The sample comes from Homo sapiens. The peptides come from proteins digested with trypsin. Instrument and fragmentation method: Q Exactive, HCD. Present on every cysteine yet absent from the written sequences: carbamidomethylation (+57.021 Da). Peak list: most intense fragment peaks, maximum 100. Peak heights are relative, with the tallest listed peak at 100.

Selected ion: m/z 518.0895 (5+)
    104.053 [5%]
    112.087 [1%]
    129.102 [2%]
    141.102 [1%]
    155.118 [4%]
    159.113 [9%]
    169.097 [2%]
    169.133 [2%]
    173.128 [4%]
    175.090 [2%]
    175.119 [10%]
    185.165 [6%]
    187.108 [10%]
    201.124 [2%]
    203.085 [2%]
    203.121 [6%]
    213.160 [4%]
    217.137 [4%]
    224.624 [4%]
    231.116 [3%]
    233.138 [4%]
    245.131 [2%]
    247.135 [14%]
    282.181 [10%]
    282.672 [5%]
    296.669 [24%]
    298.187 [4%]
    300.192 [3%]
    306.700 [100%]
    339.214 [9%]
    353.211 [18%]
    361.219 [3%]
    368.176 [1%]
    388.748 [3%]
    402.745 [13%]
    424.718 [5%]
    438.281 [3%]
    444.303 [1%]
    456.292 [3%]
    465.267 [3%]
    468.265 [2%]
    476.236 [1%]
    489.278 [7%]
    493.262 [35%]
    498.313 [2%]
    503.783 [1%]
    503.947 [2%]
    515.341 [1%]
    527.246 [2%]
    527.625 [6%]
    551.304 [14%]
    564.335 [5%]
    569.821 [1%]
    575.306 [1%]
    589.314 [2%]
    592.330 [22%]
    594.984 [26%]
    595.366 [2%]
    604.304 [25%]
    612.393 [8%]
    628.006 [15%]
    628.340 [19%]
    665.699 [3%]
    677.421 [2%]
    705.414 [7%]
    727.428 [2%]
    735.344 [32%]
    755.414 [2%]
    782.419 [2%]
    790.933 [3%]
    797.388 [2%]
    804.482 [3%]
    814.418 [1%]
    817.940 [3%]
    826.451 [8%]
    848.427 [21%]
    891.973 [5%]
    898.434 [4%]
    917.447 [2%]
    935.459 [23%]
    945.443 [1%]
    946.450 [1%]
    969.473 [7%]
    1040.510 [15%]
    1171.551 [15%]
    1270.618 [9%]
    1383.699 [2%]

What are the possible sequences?
QRAHVIVMAATNRPNSIDPALRR
ID confidence: 99%
Lower-ranked matches: none

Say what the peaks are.
104.053 = imm. M | 112.087 = imm. R-NH3 | 141.102 = int PA-CO | 169.097 = int PA | 173.128 = int SI-CO | 175.090 = int MA-CO | 175.119 = y1 | 185.165 = int VI-CO | 201.124 = int SI | 203.085 = int MA | 203.121 = int VM-CO | 213.160 = int VI | 231.116 = int VM | 247.135 = b4^2+ | 282.181 = int PAL | 296.669 = b5^2+ | 298.187 = y5-NH3^2+ | 306.700 = y5^2+ | 353.211 = b6^2+ | 402.745 = b7^2+ | 438.281 = int PALR | 444.303 = y3 | 465.267 = a4 | 468.265 = b8^2+ | 476.236 = b4-NH3 | 493.262 = b4 | 498.313 = y4-NH3 | 503.783 = b9^2+ | 503.947 = y13^3+ | 515.341 = y4 | 527.246 = int PNSID | 527.625 = y14^3+ | 551.304 = y15^3+ | 564.335 = a5 | 569.821 = y10^2+ | 575.306 = b5-NH3 | 592.330 = b5 | 594.984 = y16^3+ | 595.366 = y5-NH3 | 612.393 = y5 | 628.006 = y17^3+ | 628.340 = y17^3+ isotope | 665.699 = y18^3+ | 677.421 = a6 | 705.414 = b6 | 755.414 = y13^2+ | 782.419 = y14-NH3^2+ | 790.933 = y14^2+ | 804.482 = b7 | 817.940 = y15-NH3^2+ | 826.451 = y15^2+ | 891.973 = y16^2+
Probable second peptide in the scan: VSLMDQSVR/2 at m/z 517.77, with 187.108 = b2 | 300.192 = b3 | 361.219 = y3 | 489.278 = y4 | 604.304 = y5 | 735.344 = y6 | 848.427 = y7 | 935.459 = y8